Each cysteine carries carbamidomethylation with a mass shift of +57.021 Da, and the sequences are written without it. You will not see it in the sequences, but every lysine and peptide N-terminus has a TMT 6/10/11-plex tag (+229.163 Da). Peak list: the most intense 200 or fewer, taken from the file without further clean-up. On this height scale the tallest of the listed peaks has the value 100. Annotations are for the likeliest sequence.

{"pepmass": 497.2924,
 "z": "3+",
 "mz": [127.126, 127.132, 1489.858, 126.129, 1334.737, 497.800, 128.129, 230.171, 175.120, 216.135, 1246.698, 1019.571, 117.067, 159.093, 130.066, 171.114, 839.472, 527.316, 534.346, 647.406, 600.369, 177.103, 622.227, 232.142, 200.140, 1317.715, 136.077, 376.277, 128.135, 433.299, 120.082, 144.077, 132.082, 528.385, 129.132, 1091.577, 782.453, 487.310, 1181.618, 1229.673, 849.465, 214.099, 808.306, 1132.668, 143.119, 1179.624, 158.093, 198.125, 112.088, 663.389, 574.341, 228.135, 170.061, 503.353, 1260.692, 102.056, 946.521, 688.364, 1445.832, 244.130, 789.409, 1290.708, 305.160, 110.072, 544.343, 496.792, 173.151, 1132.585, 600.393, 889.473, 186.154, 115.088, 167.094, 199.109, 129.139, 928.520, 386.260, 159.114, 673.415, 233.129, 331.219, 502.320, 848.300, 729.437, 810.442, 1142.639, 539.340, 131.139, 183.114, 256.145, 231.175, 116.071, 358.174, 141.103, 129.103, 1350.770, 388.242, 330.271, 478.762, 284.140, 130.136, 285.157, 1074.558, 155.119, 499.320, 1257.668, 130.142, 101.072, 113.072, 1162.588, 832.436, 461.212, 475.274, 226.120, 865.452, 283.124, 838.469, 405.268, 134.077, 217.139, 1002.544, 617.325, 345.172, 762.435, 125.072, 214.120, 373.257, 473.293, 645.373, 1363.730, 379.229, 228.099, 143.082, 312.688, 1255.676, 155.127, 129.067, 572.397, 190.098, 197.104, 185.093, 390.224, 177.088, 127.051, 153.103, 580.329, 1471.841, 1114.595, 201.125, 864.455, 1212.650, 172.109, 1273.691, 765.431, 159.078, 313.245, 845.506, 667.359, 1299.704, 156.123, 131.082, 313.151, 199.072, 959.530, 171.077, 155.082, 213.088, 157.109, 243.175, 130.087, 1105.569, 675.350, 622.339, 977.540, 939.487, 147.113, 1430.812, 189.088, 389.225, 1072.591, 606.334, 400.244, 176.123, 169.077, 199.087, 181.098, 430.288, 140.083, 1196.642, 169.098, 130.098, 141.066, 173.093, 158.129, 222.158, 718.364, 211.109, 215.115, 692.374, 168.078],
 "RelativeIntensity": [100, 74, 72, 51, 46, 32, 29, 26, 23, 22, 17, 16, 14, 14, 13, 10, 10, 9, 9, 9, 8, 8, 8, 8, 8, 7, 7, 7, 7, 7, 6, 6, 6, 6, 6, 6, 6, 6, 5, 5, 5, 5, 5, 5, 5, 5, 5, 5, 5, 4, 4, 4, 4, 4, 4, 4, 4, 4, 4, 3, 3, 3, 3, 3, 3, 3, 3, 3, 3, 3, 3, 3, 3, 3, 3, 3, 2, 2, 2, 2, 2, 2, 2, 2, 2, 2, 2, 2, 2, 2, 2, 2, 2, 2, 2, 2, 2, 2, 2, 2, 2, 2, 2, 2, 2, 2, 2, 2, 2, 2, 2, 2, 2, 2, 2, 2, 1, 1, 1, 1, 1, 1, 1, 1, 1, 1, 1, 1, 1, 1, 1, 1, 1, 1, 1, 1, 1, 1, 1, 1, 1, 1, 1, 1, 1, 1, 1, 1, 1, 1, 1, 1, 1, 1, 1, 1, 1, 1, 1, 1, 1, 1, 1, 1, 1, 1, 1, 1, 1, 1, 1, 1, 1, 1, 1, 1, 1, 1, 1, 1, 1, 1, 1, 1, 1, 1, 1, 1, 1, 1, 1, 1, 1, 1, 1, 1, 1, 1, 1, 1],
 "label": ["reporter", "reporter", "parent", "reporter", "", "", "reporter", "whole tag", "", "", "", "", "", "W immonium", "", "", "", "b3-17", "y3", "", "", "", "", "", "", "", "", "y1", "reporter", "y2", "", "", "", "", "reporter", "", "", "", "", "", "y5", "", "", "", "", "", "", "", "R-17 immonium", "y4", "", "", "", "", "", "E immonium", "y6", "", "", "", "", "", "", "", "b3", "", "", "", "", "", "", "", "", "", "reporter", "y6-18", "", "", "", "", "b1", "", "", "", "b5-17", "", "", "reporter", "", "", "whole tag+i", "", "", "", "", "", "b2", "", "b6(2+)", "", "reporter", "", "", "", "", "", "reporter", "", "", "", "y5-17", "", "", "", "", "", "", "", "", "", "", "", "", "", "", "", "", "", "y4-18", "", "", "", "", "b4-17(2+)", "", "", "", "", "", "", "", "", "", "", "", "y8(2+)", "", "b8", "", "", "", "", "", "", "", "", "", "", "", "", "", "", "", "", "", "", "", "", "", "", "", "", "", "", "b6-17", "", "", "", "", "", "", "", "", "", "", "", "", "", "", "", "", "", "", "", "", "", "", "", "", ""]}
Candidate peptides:
* TGRPWETGK (90%)
Molecular formula: C61[13C]8H110N16[15N]2O18 | Mass error: +6.6 ppm | Explained intensity: 45% | Bonds covered: 8 of 8 | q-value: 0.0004 | Protein: FAA hydrolase family protein (H16_A0361, Q0KEQ9) | Protein positions: 128-136 | Observed mass: 1488.855 Da | Order not fixed by the main ion series: none

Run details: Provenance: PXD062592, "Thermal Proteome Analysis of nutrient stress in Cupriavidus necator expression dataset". Species of origin: Cupriavidus necator H16. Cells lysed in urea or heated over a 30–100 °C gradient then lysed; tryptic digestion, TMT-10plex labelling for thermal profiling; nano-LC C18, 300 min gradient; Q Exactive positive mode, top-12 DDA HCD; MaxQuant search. Recorded for this sample: strain: H16; material: cells. Protein cleavage by trypsin. Instrument used: Q Exactive. Fragment peaks have been charge-reduced to 1+ wherever their charge could be determined.